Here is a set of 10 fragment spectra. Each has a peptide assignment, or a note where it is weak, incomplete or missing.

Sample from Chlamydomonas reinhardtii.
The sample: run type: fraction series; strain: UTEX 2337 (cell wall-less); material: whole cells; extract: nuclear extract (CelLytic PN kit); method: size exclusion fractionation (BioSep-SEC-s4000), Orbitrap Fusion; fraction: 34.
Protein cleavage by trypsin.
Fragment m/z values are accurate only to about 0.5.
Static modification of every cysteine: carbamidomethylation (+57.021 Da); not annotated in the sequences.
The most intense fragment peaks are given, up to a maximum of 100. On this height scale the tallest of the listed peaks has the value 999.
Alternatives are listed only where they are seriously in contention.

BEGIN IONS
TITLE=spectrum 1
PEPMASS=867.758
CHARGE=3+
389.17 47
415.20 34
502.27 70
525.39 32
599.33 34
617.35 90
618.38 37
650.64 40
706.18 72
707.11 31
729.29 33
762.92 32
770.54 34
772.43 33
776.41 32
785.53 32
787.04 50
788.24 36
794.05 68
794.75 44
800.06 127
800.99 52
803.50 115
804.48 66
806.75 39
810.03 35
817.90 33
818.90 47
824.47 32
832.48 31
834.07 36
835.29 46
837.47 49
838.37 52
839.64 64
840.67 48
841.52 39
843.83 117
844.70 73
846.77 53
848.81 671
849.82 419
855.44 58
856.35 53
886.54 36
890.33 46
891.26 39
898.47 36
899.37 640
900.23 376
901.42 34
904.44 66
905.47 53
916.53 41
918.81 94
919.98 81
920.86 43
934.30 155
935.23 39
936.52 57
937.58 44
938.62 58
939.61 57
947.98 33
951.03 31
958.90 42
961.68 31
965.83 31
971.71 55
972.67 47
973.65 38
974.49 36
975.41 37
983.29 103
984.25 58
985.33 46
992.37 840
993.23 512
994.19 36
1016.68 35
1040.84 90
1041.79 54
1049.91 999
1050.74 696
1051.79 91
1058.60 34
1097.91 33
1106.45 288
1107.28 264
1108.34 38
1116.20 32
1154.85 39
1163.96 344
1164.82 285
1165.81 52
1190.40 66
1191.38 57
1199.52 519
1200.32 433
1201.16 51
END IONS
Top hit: AMADLDWTPEFGLVDGLKDSYKK with an M+2 precursor (fairly confident)
Monoisotopic mass: 2598.2676 Da | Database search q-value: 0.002 | Protein's organism: Chlamydomonas reinhardtii
Peaks accounted for: 389.17 is b4 | 502.27 is b5 | 525.39 is y4 | 617.35 is b6 | 618.38 is b6 13C | 800.06 is y14^2 or y21^3 | 803.50 is b7 | 804.48 is b7 13C | 843.83 is y22^3 | 848.81 is y15^2 | 899.37 is y16^2 | 904.44 is b8 | 938.62 is y8 | 983.29 is y17-H2O^2 or b9-H2O | 992.37 is y17^2 | 1040.84 is y18-H2O^2 or y18-NH3^2 | 1049.91 is y18^2 | 1106.45 is y19^2 | 1163.96 is y20^2 | 1199.52 is y21^2

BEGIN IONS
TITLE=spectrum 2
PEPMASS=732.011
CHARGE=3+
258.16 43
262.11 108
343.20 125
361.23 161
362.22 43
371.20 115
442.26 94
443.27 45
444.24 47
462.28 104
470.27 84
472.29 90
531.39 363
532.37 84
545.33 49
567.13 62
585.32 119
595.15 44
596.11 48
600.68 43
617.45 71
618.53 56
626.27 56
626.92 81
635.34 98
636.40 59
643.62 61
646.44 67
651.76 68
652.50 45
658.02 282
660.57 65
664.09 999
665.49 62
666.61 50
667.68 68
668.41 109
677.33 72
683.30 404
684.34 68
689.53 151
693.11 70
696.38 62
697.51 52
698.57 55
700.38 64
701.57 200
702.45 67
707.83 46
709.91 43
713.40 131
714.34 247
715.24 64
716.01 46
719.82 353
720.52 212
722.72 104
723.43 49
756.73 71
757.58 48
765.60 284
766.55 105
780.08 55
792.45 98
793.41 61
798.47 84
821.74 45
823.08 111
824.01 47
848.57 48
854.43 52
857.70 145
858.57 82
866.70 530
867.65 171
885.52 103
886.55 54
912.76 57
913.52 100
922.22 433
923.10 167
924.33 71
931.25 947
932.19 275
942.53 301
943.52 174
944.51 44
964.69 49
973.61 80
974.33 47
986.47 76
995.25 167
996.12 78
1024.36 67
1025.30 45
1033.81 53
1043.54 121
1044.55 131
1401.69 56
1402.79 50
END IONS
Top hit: GFKESDKPNFTGSYYSHTK with an M+1 precursor (confident)
Monoisotopic mass: 2192.0174 Da | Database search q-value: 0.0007 | Protein's organism: Chlamydomonas reinhardtii
Peaks accounted for: 444.24 is b4-H2O | 462.28 is b4 | 472.29 is y4 | 531.39 is b5-H2O | 532.37 is b5-H2O 13C | 596.11 is y10^2 | 635.34 is y5 | 664.09 is y17^3 or b6 | 683.30 is b18^3 | 689.53 is b13-H2O^2 | 698.57 is b13^2 | 701.57 is y12^2 | 765.60 is y13^2 | 780.08 is b14^2 | 792.45 is b7 | 793.41 is b7 13C | 798.47 is y6 | 823.08 is y14^2 | 866.70 is y15^2 | 885.52 is y7 | 886.55 is y7 13C | 922.22 is y16-H2O^2 | 931.25 is y16^2 | 942.53 is y8 | 943.52 is y8 13C | 973.61 is b17^2 | 995.25 is y17^2 | 1043.54 is y9 | 1401.69 is y12 | 1402.79 is y12 13C

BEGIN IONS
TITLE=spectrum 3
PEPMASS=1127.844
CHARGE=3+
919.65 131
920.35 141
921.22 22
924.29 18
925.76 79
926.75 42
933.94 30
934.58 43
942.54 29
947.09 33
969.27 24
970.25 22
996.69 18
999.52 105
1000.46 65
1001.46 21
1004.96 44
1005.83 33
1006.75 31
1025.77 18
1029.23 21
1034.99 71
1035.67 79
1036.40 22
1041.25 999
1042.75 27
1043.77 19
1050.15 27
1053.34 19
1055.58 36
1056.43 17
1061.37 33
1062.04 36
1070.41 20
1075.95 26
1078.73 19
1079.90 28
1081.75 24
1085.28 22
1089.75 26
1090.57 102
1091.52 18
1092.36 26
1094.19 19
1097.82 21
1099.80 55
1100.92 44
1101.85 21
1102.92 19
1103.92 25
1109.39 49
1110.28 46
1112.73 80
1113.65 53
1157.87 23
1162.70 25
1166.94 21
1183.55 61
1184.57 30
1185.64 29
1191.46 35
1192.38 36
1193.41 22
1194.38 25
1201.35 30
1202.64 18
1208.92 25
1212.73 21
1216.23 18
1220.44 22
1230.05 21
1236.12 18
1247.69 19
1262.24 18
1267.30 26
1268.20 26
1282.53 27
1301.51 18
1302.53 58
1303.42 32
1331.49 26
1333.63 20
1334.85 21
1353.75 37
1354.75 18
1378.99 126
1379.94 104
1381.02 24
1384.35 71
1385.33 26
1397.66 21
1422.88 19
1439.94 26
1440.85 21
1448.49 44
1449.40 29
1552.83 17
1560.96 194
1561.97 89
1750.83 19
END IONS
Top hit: IFPQQYAFNLFSHN(+0.98)SGMDVALGYNEEEMK with an M+1 precursor (leaning) or IFPQQYAFN(+0.98)LFSHNSGMDVALGYNEEEMK with an M+1 precursor (doubtful)
Protein's organism: Chlamydomonas reinhardtii
Peaks accounted for (best match): 942.54 is y7 | 999.52 is y8 | 1000.46 is y8 13C | 1041.25 is y27^3 or b18-H2O^2 | 1090.57 is b19-H2O^2 | 1112.73 is y9 | 1113.65 is y9 13C | 1183.55 is y10 | 1184.57 is y10 13C | 1397.66 is y12 | 1560.96 is y27^2

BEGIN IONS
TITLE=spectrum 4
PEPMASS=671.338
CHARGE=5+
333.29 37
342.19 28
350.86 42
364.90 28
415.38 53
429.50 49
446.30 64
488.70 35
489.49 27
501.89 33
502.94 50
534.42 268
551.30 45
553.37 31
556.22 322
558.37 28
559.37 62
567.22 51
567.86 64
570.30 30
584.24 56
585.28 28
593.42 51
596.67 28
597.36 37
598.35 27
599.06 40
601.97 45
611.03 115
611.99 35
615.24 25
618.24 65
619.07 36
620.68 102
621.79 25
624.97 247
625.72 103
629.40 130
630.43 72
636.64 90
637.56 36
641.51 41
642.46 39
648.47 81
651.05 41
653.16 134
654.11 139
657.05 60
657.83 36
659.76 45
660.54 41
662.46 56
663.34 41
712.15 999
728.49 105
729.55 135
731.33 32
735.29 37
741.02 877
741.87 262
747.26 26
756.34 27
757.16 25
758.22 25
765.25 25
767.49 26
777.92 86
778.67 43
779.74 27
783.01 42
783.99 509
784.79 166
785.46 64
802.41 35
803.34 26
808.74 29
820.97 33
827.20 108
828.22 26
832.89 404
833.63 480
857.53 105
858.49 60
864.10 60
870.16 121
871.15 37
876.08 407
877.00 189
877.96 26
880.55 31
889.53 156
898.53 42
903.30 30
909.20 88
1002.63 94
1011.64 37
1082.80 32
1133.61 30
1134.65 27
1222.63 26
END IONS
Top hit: SKGWGIVEFESPEEALHAIQTLN(+0.98)GAELGGRR (doubtful)
Peaks accounted for: 558.37 is y5 | 611.03 is b11^2 | 629.40 is b6 | 636.64 is y18^3 | 712.15 is y20^3 | 728.49 is b7 | 741.02 is y21^3 | 783.99 is y22^3 | 832.89 is y23^3 | 857.53 is b8 | 858.49 is b8 13C | 876.08 is y24^3 | 889.53 is y17^2 | 909.20 is y25^3 | 1133.61 is b10 | 1134.65 is b10 13C

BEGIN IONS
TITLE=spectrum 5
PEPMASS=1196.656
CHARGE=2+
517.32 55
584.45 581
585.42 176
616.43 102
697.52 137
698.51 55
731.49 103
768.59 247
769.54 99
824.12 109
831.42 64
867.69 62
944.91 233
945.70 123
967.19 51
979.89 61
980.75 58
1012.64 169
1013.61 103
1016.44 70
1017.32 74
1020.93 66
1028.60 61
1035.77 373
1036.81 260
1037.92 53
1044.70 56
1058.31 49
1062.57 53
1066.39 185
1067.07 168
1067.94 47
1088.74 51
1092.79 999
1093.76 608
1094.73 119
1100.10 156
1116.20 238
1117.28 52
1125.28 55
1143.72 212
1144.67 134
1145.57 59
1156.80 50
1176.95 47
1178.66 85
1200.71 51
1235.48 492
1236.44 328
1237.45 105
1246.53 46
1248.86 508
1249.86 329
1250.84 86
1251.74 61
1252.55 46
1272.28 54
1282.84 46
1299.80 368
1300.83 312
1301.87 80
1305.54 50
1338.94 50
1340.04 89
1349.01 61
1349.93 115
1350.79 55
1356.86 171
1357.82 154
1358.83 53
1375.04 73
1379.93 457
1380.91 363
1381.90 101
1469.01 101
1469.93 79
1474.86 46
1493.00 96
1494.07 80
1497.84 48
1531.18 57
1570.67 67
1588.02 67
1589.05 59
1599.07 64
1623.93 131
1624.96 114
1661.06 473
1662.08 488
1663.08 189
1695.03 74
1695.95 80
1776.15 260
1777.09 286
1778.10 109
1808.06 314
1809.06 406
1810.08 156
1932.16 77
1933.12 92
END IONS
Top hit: AFAAVGVDPAIMGVGPAVAIPAAVAR with an M+1 precursor (confident)
Monoisotopic mass: 2390.3144 Da | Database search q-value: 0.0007 | Protein's organism: Chlamydomonas reinhardtii
Peaks accounted for: 517.32 is b6 | 584.45 is y6 | 585.42 is y6 13C | 616.43 is b7 | 697.52 is y7 | 698.51 is y7 13C | 731.49 is b8 | 768.59 is y8 | 769.54 is y8 13C | 867.69 is y9 | 1012.64 is b11 | 1013.61 is b11 13C | 1016.44 is y22^2 | 1035.77 is y11 | 1036.81 is y11 13C | 1092.79 is y12 | 1093.76 is y12 13C | 1143.72 is b12 | 1144.67 is b12 13C | 1200.71 is b13 | 1248.86 is y14 | 1249.86 is y14 13C | 1299.80 is b14 | 1300.83 is b14 13C | 1338.94 is b15-H2O | 1356.86 is b15 | 1357.82 is b15 13C | 1379.93 is y15 | 1380.91 is y15 13C | 1493.00 is y16 | 1494.07 is y16 13C | 1623.93 is b18 | 1624.96 is b18 13C | 1661.06 is y18 | 1662.08 is y18 13C | 1695.03 is b19 | 1695.95 is b19 13C | 1776.15 is y19 | 1777.09 is y19 13C | 1808.06 is b20 | 1809.06 is b20 13C | 1932.16 is y21 | 1933.12 is y21 13C

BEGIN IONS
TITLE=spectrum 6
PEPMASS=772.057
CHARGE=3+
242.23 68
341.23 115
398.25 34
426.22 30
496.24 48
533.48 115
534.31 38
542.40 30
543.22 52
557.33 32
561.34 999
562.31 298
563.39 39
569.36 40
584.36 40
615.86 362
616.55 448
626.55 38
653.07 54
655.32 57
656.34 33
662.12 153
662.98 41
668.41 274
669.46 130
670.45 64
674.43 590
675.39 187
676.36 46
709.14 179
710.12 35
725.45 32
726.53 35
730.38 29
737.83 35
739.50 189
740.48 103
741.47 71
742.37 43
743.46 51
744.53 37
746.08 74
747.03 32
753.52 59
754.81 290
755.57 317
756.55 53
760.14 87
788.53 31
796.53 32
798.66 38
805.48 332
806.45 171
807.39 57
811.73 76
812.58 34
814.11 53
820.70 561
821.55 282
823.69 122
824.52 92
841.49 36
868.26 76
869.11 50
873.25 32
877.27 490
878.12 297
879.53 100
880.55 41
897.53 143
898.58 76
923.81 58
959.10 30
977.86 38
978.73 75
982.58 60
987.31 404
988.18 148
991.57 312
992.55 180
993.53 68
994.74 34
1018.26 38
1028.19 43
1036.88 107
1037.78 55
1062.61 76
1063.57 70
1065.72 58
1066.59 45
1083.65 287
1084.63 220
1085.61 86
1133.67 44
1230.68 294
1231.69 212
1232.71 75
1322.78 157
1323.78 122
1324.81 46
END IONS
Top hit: LQVPMVAGTWPAAWMLPTTDK with an M+1 precursor (confident)
Monoisotopic mass: 2312.1697 Da | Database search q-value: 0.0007 | Protein's organism: Chlamydomonas reinhardtii
Peaks accounted for: 242.23 is b2 | 341.23 is b3 | 533.48 is b10-H2O^2 | 542.40 is b10^2 | 561.34 is y5 | 562.31 is y5 13C | 569.36 is b5 | 615.86 is y11^2 | 662.12 is b13^2 | 668.41 is b6 | 669.46 is b6 13C | 674.43 is y6 | 675.39 is y6 13C | 709.14 is y12^2 | 739.50 is b7 | 740.48 is b7 13C | 754.81 is b14^2 | 796.53 is b8 | 805.48 is y7 | 806.45 is y7 13C | 820.70 is b15^2 | 823.69 is y15^2 | 877.27 is b16^2 | 879.53 is b9-H2O | 897.53 is b9 | 898.58 is b9 13C | 987.31 is y18^2 | 991.57 is y8 | 992.55 is y8 13C | 1036.88 is y19^2 | 1062.61 is y9 | 1083.65 is b10 | 1084.63 is b10 13C | 1133.67 is y10 | 1230.68 is y11 | 1231.69 is y11 13C | 1322.78 is b13 | 1323.78 is b13 13C

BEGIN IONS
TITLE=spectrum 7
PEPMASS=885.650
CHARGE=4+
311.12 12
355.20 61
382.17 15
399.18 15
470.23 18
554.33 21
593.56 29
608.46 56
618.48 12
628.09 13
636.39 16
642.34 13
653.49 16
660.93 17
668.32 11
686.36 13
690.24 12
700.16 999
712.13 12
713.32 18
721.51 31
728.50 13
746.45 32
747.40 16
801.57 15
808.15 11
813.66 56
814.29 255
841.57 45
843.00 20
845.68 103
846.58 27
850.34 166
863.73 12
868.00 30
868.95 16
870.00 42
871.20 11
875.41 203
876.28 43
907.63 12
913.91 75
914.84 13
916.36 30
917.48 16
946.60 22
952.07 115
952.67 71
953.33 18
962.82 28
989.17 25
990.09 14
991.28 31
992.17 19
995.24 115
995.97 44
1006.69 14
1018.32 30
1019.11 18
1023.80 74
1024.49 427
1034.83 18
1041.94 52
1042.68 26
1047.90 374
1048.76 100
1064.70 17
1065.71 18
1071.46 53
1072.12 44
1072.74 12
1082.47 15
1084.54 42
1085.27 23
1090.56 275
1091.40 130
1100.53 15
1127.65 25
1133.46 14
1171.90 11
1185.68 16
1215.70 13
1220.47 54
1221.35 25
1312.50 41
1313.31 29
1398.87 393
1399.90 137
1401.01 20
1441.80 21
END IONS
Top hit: AAQGAASEDDPSPCNSGPSCHSGIPNKVEFPAGVK with an M+1 precursor (confident)
Monoisotopic mass: 3537.5889 Da | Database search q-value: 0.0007 | Protein's organism: Chlamydomonas reinhardtii
Peaks accounted for: 593.56 is y11^2 | 875.41 is y25^3 | 916.36 is b10 | 917.48 is b10 13C | 952.07 is y27^3 | 962.82 is y18^2 | 991.28 is y19^2 | 995.24 is y28^3 or b11-H2O | 1047.90 is y30^3 | 1090.56 is y32^3

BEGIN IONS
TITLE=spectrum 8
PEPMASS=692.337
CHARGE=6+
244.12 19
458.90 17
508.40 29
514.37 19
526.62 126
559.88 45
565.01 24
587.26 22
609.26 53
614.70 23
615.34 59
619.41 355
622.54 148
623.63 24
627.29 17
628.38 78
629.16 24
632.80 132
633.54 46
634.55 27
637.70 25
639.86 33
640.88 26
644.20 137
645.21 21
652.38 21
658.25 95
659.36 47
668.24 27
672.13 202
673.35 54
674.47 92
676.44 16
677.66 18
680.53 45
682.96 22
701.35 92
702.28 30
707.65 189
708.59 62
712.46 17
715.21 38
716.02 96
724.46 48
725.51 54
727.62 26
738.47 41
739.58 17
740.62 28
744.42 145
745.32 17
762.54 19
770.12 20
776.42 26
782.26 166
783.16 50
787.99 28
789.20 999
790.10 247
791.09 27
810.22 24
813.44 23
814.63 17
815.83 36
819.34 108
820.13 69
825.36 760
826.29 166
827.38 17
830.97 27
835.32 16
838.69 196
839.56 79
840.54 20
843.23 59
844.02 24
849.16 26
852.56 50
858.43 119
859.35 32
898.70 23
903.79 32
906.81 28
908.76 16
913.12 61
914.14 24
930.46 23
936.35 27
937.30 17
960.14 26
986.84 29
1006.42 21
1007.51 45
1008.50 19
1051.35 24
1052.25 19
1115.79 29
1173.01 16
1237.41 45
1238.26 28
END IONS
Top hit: CILNKPTPDQKVEDGEFEENEVYAVDIVVSSGEGKPR with an M+1 precursor (leaning) or CILNKPTPDQKVEDGEFEEN(+0.98)EVYAVDIVVSSGEGKPR (doubtful) or CILNKPTPDQ(+0.98)KVEDGEFEENEVYAVDIVVSSGEGKPR (doubtful)
A deamidated peptide is hard to tell from a heavier isotope of the unmodified one.
Protein's organism: Chlamydomonas reinhardtii
Peaks accounted for (best match): 622.54 is y12^2 | 672.13 is y13^2 | 701.35 is b18^3 | 707.65 is y14^2 | 744.42 is b19^3 | 782.26 is b20^3 | 789.20 is y15^2 | 825.36 is b21^3 | 838.69 is y16^2 | 858.43 is b22^3 | 960.14 is y18^2

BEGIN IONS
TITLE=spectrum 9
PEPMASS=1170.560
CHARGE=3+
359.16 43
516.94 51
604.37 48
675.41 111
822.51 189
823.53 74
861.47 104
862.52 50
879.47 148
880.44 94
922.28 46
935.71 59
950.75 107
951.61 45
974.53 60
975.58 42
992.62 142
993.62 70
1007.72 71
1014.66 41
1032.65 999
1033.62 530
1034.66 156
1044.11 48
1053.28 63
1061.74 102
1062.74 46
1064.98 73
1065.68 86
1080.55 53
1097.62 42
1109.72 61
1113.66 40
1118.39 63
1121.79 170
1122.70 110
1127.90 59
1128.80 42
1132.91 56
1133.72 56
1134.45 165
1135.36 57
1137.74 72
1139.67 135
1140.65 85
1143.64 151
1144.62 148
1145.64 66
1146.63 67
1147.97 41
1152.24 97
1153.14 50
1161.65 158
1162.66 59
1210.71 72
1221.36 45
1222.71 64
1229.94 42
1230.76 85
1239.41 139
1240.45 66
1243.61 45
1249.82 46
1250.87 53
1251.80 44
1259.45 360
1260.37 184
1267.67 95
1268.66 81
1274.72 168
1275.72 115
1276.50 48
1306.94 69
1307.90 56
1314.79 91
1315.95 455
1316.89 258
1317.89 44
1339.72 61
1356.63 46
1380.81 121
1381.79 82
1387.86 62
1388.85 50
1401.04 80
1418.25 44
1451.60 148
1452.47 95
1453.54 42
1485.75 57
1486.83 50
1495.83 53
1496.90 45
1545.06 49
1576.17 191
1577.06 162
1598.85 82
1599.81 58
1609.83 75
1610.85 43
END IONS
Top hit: GGCFSVTGILFQLDN(+0.98)GPDNELLEPIFANMPSR (tentative) or GGCFSVTGILFQLDNGPDN(+0.98)ELLEPIFANMPSR (doubtful) or GGCFSVTGILFQLDNGPDNELLEPIFANMPSR with an M+1 precursor (doubtful)
A deamidated peptide is hard to tell from a heavier isotope of the unmodified one.
Protein's organism: Chlamydomonas reinhardtii
Peaks accounted for (best match): 516.94 is y9^2 | 604.37 is y5 | 675.41 is y6 | 822.51 is y7 | 823.53 is y7 13C | 861.47 is b9-H2O | 862.52 is b9-H2O 13C | 879.47 is b9 | 880.44 is b9 13C | 922.28 is y16^2 | 935.71 is y8 | 950.75 is y17^2 | 974.53 is b10-H2O | 975.58 is b10-H2O 13C | 992.62 is b10 | 993.62 is b10 13C | 1014.66 is y9-H2O | 1032.65 is y9 | 1033.62 is y9 13C | 1065.68 is y19^2 | 1139.67 is b11 | 1140.65 is b11 13C | 1143.64 is y10-H2O | 1161.65 is y10 | 1162.66 is y10 13C | 1230.76 is b23-H2O^2 | 1259.45 is y22^2 | 1267.67 is b12 | 1268.66 is b12 13C | 1274.72 is y11 | 1275.72 is y11 13C | 1315.95 is y23^2 | 1380.81 is b13 | 1381.79 is b13 13C | 1387.86 is y12 | 1388.85 is y12 13C | 1418.25 is b26^2 | 1495.83 is b14 | 1496.90 is b14 13C | 1545.06 is y28^2 | 1576.17 is b29^2

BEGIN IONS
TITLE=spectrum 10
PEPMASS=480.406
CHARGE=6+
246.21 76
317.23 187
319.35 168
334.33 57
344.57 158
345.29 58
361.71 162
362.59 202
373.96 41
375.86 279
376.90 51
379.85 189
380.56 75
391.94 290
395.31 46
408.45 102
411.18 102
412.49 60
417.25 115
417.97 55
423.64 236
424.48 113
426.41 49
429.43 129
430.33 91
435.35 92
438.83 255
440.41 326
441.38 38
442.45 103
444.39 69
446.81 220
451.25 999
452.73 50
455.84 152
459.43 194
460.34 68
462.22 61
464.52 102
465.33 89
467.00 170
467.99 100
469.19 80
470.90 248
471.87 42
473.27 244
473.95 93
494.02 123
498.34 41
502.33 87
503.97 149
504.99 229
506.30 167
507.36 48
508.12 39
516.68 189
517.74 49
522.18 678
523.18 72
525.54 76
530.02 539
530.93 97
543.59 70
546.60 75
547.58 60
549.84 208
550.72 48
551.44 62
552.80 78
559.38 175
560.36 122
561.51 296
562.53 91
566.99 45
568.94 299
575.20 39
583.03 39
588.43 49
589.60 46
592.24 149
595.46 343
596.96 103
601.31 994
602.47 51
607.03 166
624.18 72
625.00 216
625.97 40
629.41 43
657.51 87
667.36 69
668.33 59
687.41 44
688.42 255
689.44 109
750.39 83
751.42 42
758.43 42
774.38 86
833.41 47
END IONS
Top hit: HVMNLGHGVLPGTPEDHVGHYFHVAR with an M+1 precursor (confident)
Monoisotopic mass: 2875.4089 Da | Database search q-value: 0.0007 | Protein's organism: Chlamydomonas reinhardtii
Peaks accounted for: 246.21 is y2 | 345.29 is y3 | 473.27 is b9^2 | 522.18 is y13^3 | 530.02 is b10^2 | 595.46 is b5 | 607.03 is b12^2 or y16^3 | 629.41 is y5 | 657.51 is b13^2